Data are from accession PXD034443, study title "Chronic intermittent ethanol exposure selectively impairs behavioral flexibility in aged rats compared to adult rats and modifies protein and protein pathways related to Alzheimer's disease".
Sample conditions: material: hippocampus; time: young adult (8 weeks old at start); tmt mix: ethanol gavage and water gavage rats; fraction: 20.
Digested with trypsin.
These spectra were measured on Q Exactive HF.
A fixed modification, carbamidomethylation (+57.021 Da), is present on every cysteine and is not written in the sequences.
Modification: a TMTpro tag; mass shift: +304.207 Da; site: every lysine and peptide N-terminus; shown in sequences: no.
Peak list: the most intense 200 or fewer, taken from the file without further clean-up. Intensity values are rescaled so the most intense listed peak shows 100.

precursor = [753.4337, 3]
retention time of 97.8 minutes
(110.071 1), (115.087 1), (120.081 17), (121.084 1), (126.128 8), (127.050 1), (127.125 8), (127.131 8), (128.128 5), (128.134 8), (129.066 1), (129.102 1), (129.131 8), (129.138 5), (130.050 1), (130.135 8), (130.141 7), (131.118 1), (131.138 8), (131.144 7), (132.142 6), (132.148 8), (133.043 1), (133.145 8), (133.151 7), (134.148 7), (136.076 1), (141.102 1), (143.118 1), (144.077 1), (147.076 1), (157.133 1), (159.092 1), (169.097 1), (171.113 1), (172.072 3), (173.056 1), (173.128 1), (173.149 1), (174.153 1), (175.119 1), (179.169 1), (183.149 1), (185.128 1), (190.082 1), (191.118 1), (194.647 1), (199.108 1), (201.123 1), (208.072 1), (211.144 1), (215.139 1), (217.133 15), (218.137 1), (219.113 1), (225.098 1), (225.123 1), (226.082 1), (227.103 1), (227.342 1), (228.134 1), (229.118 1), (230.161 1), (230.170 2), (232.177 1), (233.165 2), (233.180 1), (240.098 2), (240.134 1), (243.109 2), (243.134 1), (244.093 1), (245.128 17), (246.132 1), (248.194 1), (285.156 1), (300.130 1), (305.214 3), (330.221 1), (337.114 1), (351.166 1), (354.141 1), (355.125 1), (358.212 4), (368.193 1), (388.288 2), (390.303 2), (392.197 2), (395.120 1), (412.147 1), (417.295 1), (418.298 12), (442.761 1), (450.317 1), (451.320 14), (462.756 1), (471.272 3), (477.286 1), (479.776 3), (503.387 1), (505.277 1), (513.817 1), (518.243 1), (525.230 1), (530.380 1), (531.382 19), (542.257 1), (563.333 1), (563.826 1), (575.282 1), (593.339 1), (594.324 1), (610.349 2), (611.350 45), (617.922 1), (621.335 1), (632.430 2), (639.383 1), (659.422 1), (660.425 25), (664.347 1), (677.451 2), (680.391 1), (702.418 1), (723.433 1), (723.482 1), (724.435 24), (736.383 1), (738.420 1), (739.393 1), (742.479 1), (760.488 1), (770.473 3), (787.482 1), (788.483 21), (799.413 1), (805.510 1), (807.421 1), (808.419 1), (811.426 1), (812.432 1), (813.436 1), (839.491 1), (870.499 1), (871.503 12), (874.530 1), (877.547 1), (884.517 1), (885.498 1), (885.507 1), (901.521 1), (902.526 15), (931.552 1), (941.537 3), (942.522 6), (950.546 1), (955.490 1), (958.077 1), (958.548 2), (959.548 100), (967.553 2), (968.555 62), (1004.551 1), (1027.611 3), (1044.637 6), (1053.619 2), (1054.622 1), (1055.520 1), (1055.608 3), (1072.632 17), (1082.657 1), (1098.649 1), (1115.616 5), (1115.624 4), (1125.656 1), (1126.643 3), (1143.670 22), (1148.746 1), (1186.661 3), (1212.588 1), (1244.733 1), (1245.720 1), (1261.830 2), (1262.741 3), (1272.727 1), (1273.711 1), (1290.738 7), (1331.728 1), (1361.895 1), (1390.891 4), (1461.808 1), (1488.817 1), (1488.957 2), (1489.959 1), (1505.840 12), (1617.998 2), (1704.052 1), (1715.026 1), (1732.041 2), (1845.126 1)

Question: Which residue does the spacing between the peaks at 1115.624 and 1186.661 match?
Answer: For a gap of 71.037, the match is alanine (A), with residue mass 71.037.

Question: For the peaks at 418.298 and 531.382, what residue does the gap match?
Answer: The two peaks differ by 113.084; this matches leucine or isoleucine (L/I), residue mass 113.084.

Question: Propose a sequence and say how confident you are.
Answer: LLEQNGLAFPFICK
Estimated confidence: 0.99

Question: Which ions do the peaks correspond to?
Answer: 959.548 = b6, 968.555 = y5, 611.350 = y2, 660.425 = b3, 724.435 = y3, 1143.670 = b8, 788.483 = b4, 531.382 = b2, 120.081 = imm. F, 1072.632 = b7, 245.128 = FP internal, 902.526 = b5, 217.133 = FP-CO internal, 451.320 = y1, 871.503 = y4, 418.298 = b1, 132.148 = tag reporter, 126.128 = tag reporter, 127.125 = tag reporter, 131.138 = tag reporter, 128.134 = tag reporter, 130.135 = tag reporter, 127.131 = tag reporter, 133.145 = tag reporter, 129.131 = tag reporter, 133.151 = tag reporter, 130.141 = tag reporter, 1290.738 = b9, 131.144 = tag reporter, 134.148 = tag reporter, 132.142 = tag reporter, 942.522 = b6-NH3, 1044.637 = a7, 129.138 = tag reporter, 128.128 = tag reporter, 1115.624 = y6, 358.212 = PFI internal, 770.473 = b4-H2O, 305.214 = cleaved tag, 1055.608 = b7-NH3, 1262.741 = a9, 1186.661 = y7, 172.072 = NG internal, 941.537 = b6-H2O, 1126.643 = b8-NH3, 392.197 = FPF internal, 243.109 = QN internal, 390.303 = a1, 632.430 = a3, 300.130 = QNG internal, 246.132 = FP internal isotope, 760.488 = a4, 285.156 = NGL internal, 885.498 = b5-NH3, 171.113 = GL internal, 144.077 = NG-CO internal, 143.118 = GL-CO internal, 518.243 = PFIC internal, 1273.711 = b9-NH3, 191.118 = AF-CO internal, 874.530 = a5, 218.137 = FP-CO internal isotope, 931.552 = a6, 503.387 = a2, 121.084 = imm. F isotope, 1125.656 = b8-H2O, 133.043 = imm. C(cam), 505.277 = FPFI internal, 594.324 = y2-NH3, 593.339 = y2-H2O, 884.517 = b5-H2O, 219.113 = AF internal, 243.134 = LE internal, 185.128 = LA internal, 225.123 = LE-H2O internal, 157.133 = LA-CO internal, 1272.727 = b9-H2O, 215.139 = LE-CO internal

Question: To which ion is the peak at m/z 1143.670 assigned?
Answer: Peak at m/z 1143.670, assigned b8: the first 8 residues (LLEQNGLA), charge 1+.

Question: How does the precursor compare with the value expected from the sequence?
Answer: We calculate m/z 753.4336, so the error is +0.1 ppm.

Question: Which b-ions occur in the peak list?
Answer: b1, b2, b3, b4, b5, b6, b7, b8 and b9.

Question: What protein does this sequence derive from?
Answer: Inositol-tetrakisphosphate 1-kinase (Itpk1, A0A0G2K7L4), residues 144 to 157.